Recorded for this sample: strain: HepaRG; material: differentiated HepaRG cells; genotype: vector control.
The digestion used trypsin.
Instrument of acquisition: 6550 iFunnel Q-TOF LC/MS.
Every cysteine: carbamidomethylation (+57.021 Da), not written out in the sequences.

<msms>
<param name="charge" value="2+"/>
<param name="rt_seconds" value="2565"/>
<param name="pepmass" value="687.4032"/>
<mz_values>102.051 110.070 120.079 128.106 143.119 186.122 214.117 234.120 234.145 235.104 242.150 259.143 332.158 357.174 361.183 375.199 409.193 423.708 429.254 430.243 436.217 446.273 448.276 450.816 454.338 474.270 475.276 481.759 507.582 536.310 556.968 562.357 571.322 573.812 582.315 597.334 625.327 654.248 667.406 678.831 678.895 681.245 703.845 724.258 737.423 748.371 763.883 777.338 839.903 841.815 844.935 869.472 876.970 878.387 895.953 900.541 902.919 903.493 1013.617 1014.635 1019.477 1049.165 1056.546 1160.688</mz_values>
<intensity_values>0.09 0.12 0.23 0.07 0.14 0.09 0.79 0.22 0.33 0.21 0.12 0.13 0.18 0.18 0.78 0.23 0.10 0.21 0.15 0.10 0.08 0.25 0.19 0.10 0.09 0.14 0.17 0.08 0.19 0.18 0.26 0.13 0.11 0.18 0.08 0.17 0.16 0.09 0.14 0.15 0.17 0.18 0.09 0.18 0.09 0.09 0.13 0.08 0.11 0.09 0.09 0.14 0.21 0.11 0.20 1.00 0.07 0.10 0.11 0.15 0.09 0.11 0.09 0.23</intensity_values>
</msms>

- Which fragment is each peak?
  120.079 → imm F
186.122 → a2
214.117 → b2
234.145 → y2
361.183 → b3
375.199 → NFL internal
446.273 → a4
448.276 → y4
474.270 → b4
571.322 → b5
678.895 → precursor-NH3^2
900.541 → y8
1013.617 → y9
1160.688 → y10

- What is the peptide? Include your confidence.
  1) VNFLPEIITLSK, 99%

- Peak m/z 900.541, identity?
  m/z 900.541 is assigned as y8, that is, the last 8 residues (PEIITLSK), charge 1+.

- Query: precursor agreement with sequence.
  The theoretical m/z is 687.4056, which gives an error of -3.5 ppm.

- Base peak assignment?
  m/z 900.541 is due to y8, that is, the last 8 residues (PEIITLSK), charge 1+.